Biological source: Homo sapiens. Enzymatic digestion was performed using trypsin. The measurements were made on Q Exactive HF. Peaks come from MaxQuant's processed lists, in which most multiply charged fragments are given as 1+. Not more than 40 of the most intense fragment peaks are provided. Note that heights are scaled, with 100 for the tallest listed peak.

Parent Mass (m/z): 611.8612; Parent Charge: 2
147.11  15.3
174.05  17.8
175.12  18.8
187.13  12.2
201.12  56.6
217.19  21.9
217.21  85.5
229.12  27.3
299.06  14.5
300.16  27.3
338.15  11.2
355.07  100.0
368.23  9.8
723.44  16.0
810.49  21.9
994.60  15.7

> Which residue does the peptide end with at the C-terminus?
R (arginine).

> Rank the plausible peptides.
DIALSLPQLPR (prob. 99%)

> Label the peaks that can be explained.
y(1) = 175.12; a(2) = 201.12; b(2) = 229.12; b(3) = 300.16; y(3)-17 = 368.23; y(6) = 723.44; y(7) = 810.49; y(9) = 994.60

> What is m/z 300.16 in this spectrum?
The ion at m/z 300.16 is b(3), corresponding to the first 3 residues (DIA), charge 1+.

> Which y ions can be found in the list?
y1, y6, y7 and y9.

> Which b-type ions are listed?
b2 and b3.

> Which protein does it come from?
FAST kinase domain-containing protein 2, mitochondrial (FASTKD2, Q9NYY8), residues 557 to 567.